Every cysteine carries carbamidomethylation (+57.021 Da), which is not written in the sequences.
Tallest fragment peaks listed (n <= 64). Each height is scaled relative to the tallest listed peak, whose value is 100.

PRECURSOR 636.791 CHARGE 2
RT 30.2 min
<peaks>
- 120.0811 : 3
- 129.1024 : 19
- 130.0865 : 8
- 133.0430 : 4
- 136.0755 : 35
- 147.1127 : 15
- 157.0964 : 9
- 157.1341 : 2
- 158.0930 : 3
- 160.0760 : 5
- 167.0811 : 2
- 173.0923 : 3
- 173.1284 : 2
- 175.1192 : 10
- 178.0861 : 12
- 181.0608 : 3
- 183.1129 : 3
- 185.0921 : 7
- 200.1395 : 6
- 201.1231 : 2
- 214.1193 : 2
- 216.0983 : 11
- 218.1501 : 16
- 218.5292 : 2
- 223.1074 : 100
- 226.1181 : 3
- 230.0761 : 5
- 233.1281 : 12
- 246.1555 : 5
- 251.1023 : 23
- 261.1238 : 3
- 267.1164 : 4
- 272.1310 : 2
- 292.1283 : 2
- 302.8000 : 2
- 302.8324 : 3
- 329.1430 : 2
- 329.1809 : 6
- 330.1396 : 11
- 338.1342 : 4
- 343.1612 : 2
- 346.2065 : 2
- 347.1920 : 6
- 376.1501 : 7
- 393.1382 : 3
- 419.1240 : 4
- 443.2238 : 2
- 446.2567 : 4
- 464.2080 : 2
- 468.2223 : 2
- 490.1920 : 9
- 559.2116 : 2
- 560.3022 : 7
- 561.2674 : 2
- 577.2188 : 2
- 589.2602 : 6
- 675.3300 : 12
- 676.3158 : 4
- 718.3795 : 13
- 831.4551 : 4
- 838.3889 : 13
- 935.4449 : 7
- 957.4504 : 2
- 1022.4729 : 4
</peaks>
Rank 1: SYSPYDNVEAK (near certain)
Chemical formula: C56H81N13O21
Monoisotopic mass: 1271.5670 Da
Explained intensity: 73%
Backbone bonds with an ion: 9 of 10
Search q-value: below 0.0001
Explained peaks:
a2: 223.1074
imm(Y): 136.0755
b2: 251.1023
y1-H2O: 129.1024
y2: 218.1501
y1: 147.1127
y7: 838.3889
PY-CO internal: 233.1281
y6: 675.3300
PYDN internal: 490.1920
SP-CO internal: 157.0964
y1-NH3: 130.0865
PYD internal: 376.1501
y8: 935.4449
y5: 560.3022
SP internal: 185.0921
PYDNV internal: 589.2602
y3: 347.1920
y2-H2O: 200.1395
y3-H2O: 329.1809
DN internal: 230.0761
y4: 446.2567
y9: 1022.4729
b3: 338.1342
PY internal: 261.1238
YDN internal: 393.1382
NV internal: 214.1193
SP-H2O internal: 167.0811
DNV internal: 329.1430
y8(2+): 468.2223
y2-NH3: 201.1231
NVE internal: 343.1612

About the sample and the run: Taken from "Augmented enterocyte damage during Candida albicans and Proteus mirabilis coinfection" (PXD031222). The study covers Candida albicans and Proteus mirabilis HI4320. Pellets were bead-beaten in SDS lysis buffer; supernatants were concentrated on C4 SPE. Proteins were reduced, alkylated, acetone-precipitated and digested with trypsin/LysC. Nano-LC on a 50 cm C18 column, positive ESI, Q Exactive HF data-dependent Top15 HCD, label-free. Sample conditions: strain: HI4320; medium: KBM cell culture medium; treatment: none (unconditioned medium); time: 5 h. Proteins were subjected to digestion with trypsin. Instrument of acquisition: Q Exactive HF.